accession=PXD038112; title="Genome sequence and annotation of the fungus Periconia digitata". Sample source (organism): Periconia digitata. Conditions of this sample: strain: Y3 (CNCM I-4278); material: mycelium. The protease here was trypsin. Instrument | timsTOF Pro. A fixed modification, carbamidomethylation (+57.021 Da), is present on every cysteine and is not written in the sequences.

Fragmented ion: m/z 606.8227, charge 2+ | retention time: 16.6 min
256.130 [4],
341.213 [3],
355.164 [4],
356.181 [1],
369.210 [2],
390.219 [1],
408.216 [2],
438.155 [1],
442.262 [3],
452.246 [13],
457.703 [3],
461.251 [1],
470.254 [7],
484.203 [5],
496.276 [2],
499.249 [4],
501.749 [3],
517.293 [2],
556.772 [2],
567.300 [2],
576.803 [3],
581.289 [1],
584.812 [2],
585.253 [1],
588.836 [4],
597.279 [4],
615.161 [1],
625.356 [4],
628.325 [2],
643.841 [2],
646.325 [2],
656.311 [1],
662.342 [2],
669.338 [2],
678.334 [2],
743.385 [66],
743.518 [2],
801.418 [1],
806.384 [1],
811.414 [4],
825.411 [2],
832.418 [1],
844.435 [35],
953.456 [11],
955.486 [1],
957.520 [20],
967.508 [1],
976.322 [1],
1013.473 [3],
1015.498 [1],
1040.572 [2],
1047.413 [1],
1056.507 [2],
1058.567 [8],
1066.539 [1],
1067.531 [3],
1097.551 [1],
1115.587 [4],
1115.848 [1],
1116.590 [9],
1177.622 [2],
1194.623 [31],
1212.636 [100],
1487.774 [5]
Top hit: PGTLTPEQEIK
How sure: 0.99
Mods: none | Protein: CRAL-TRIO domain-containing protein (PDIGIT_LOCUS11619, A0A9W4UM46) | Position in protein: 124-134 | Measured neutral mass: 1211.631 Da | Residues whose order the peaks leave open: Q8-E9
Annotated peaks: 1212.636 precursor, 743.385 y6, 844.435 y7, 957.520 y8, 452.246 b5-H2O, 953.456 b9, 1058.567 y9, 470.254 b5, 484.203 internal PEQE, 1115.587 y10, 256.130 b3, 442.262 a5, 517.293 y4, 628.325 y5-H2O, 567.300 b6, 369.210 b4, 1040.572 y9-H2O, 678.334 b7-H2O, 646.325 y5, 1066.539 b10, 806.384 b8-H2O